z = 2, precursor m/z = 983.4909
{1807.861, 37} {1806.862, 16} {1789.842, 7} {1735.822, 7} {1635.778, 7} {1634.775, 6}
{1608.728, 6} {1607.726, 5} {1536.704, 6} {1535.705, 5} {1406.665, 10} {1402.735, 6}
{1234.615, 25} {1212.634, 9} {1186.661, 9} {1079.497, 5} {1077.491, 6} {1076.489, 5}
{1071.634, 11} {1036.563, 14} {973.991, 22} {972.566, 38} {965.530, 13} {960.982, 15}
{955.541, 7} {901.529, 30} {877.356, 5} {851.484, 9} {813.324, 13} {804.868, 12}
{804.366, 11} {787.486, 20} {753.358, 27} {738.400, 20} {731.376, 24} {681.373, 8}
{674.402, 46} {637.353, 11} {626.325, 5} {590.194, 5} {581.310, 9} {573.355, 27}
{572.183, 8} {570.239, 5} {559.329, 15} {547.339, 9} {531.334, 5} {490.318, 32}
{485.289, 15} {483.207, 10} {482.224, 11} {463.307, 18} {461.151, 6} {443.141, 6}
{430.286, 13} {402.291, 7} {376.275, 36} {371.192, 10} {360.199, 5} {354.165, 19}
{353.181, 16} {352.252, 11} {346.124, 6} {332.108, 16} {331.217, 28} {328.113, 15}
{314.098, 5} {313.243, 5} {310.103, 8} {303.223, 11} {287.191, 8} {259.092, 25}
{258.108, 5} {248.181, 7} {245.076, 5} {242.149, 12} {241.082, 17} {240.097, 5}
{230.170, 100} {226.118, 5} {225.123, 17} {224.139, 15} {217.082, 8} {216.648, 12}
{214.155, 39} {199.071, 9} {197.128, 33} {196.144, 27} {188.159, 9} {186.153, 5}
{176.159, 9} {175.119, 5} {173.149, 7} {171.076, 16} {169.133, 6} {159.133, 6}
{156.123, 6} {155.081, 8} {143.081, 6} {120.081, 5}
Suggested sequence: QIEESEDVANLTM(ox)NK(tmt)
Probability correct: 90%
Mods: oxidation on M13 and a TMT 6/10/11-plex tag on K15; Theoretical neutral mass: 1964.9564 Da; Mass error: +5.5 ppm; Explained intensity: 47%; Cleavages seen: 9 of 14
Peaks accounted for: [(230.170, "intact tag"), (674.402, "y4-CH4SO"), (214.155, "a2"), (972.566, "y7-CH4SO"), (376.275, "y1"), (490.318, "y2"), (901.529, "y6-CH4SO"), (573.355, "y3-CH4SO"), (738.400, "y4"), (787.486, "y5-CH4SO"), (354.165, "b3-NH3"), (225.123, "b2-NH3"), (332.108, "SED internal"), (353.181, "b3-H2O"), (328.113, "EES-H2O internal"), (224.139, "b2-H2O"), (1036.563, "y7"), (965.530, "y6"), (813.324, "b7-H2O"), (242.149, "b2"), (482.224, "b4-H2O"), (1071.634, "y8-CH4SO"), (637.353, "y3"), (483.207, "b4-NH3"), (371.192, "b3"), (1186.661, "y9-CH4SO"), (851.484, "y5"), (461.151, "ESED internal"), (1402.735, "y11-CH4SO"), (346.124, "EES internal"), (314.098, "SED-H2O internal"), (570.239, "b5-NH3")]

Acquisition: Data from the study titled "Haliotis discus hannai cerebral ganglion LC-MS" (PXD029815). The material is from Haliotis discus hannai. Sample details: run type: fraction series; material: cerebral ganglion; time of day: 00:00 (group D) and 12:00 (group L) mixed in TMT set. Protein digestion was performed with trypsin. Fragmentation was carried out by HCD, with LTQ FT as the instrument.